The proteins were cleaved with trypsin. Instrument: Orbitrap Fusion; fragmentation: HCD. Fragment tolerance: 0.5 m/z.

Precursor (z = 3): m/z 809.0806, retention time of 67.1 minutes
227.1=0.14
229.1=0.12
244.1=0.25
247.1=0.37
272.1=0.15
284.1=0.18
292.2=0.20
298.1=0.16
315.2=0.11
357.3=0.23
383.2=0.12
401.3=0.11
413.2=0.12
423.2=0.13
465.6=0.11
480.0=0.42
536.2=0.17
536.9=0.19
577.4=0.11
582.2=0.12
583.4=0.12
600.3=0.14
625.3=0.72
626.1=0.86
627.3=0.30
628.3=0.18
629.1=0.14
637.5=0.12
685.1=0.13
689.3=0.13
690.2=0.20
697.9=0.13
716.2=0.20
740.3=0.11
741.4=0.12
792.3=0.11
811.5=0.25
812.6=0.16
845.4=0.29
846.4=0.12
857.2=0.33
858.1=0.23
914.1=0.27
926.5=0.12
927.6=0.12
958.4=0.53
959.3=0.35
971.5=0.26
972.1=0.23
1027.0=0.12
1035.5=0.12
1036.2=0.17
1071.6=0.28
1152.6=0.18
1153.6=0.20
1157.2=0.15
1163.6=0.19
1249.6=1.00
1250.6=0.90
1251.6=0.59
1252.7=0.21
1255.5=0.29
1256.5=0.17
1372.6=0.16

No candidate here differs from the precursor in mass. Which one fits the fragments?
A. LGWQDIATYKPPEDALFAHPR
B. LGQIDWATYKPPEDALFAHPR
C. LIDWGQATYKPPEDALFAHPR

Answer: A

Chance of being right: 99%
Assignments: y2 = 272.1, b3 = 357.3, b5-H2O = 582.2, b5 = 600.3, y11++ = 625.3, y5 = 627.3, b11++ = 637.5, y12++ = 689.3, y6 = 740.3, b13-H2O++ = 741.4, y7 = 811.5, y7 isotope = 812.6, y15++ = 857.2, y8 = 926.5, y18++ = 1035.5, y10 = 1152.6, y11 = 1249.6, y11 isotope = 1250.6